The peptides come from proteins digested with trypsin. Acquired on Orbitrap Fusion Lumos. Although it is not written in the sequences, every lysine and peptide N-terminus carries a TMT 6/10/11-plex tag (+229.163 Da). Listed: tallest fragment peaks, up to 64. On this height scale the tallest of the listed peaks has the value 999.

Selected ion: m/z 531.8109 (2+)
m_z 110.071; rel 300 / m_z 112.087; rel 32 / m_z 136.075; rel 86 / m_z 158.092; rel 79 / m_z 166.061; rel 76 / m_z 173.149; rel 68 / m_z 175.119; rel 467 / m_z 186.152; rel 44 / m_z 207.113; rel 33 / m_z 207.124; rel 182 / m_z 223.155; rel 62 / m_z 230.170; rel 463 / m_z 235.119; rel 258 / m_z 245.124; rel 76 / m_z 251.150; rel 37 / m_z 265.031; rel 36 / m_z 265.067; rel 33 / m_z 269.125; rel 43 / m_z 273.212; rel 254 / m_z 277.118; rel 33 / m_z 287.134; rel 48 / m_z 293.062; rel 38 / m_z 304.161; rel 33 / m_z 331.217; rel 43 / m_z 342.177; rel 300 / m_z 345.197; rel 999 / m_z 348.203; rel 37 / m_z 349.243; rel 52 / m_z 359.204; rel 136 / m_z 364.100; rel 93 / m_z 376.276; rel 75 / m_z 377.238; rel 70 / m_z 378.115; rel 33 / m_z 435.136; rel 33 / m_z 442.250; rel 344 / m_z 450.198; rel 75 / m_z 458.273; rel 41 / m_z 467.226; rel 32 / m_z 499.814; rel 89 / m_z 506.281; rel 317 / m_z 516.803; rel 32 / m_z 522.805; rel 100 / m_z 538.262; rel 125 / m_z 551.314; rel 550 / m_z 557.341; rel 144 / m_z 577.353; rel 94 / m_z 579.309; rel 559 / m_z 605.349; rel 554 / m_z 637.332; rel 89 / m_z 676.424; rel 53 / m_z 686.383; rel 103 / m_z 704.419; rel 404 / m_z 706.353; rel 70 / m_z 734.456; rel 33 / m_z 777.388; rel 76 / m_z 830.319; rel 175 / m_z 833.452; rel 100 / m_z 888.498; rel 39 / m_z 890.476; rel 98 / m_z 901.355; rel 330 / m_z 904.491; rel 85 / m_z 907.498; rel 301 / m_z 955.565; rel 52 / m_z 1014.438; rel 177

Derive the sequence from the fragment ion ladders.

Taking the precursor at m/z 531.8109 with its charge of 2+, we get a neutral mass of 1061.607 Da.

y series | from C-terminus | start H2O + H+ (19.018):
y1 175.119: +156.101 = R
y3 359.204: +184.085 = a gap that fits P + S (order open)
y4 458.273: +99.069 = V
y5 557.341: +99.068 = V
y6 686.383: +129.042 = E
From the last y ion to the whole peptide (MH+): 376.23 = F with the terminal +229.16

The b ions, taken from the N-terminus, build up from a proton (1.007):
b1 377.238: +376.231 = F with the terminal +229.16
b2 506.281: +129.043 = E
b3 605.349: +99.068 = V
b4 704.419: +99.070 = V
b6 888.498: +184.079 = a gap that fits P + S (order open)
Last b -> MH+ - H2O (whole peptide): 156.11 = R

So far the sequence reads FEVV(184.079 Da)R, with masses in place of the unread parts.

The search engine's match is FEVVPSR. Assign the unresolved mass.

- PS: calculated 184.085, observed 184.079
Calculated mass 1061.607 Da; observed 1061.607 Da.

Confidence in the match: 0.98
Matched peaks:
m/z 112.087: immonium R-NH3
m/z 158.092: y1-NH3
m/z 175.119: y1
m/z 230.170: cleaved tag
m/z 245.124: y2-NH3
m/z 342.177: y3-NH3
m/z 349.243: a1
m/z 359.204: y3
m/z 377.238: b1
m/z 458.273: y4
m/z 506.281: b2
m/z 522.805: precursor-H2O^2
m/z 557.341: y5
m/z 577.353: a3
m/z 605.349: b3
m/z 676.424: a4
m/z 686.383: y6
m/z 704.419: b4
m/z 888.498: b6